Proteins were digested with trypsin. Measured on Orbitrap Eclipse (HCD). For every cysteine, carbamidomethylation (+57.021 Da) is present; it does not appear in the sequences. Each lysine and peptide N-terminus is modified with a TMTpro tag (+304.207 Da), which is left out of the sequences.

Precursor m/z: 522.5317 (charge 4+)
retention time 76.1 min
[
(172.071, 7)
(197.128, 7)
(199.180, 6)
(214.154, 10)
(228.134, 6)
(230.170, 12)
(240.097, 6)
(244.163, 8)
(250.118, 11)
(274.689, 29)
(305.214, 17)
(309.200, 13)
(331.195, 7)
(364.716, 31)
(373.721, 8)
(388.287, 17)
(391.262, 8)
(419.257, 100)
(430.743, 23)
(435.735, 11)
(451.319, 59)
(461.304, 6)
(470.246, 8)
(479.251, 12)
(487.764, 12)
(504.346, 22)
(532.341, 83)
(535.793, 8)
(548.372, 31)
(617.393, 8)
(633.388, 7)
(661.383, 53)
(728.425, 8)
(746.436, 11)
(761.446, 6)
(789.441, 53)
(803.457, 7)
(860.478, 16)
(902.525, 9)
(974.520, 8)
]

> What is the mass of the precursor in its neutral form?
Neutral mass: 2086.098 Da; formula: (m/z − 1.00728) × 4.

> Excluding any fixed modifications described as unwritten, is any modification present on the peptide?
Yes, this peptide has phosphorylation on S11.

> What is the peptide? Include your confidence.
NLEQILNGGES[+79.9663]PK (confidence 0.99)

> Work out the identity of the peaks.
451.319 is y1 | 548.372 is y2 | 274.689 is y2(2+) | 419.257 is b1 | 532.341 is b2 | 661.383 is b3 | 789.441 is b4 | 902.525 is b5 | 617.393 is y3-H3PO4 | 309.200 is y3-H3PO4(2+) | 746.436 is y4-H3PO4 | 373.721 is y4-H3PO4(2+) | 803.457 is y5-H3PO4 | 860.478 is y6-H3PO4 | 430.743 is y6-H3PO4(2+) | 974.520 is y7-H3PO4 | 487.764 is y7-H3PO4(2+) | 391.262 is a1 | 504.346 is a2 | 633.388 is a3 | 761.446 is a4 | 172.071 is internal NG | 228.134 is internal LN | 305.214 is intact tag

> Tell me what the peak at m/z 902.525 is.
For m/z 902.525, the assignment is b5: the first 5 residues (NLEQI), charge 1+.